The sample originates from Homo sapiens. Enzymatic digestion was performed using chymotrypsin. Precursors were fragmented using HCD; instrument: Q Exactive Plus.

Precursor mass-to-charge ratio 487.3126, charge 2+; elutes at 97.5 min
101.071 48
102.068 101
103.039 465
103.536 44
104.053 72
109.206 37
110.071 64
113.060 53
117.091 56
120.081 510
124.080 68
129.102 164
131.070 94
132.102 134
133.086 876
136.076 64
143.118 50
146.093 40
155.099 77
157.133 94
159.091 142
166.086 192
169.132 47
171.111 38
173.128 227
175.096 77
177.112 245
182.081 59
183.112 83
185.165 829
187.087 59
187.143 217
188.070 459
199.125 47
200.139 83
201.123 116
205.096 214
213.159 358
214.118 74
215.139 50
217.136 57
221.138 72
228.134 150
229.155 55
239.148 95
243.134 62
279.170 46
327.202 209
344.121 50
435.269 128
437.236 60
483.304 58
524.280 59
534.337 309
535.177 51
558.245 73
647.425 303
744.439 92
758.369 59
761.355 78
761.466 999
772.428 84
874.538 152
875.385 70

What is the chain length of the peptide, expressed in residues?
8 amino acid residues.

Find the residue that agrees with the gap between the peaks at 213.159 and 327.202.
The residue matching the gap of 114.043 is asparagine (N), residue mass 114.043.

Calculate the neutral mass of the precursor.
Using (m/z − 1.00728) × 2, the mass is 972.611 Da.

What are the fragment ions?
132.10 y1 +L, 279.17 y2 +F, 435.27 y3 +R, 534.34 y4 +V, 647.43 y5 +I, 761.47 y6 +N, 213.16 b2 +VL, 327.20 b3 +N, 744.44 y6-NH3, 185.17 a2, 200.14 internal-LN-CO, 228.13 internal-LN, 483.30 internal-NIVR, 120.08 imm(F)

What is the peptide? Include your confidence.
VLNIVRFL
Conf.: 0.99
Close rivals: none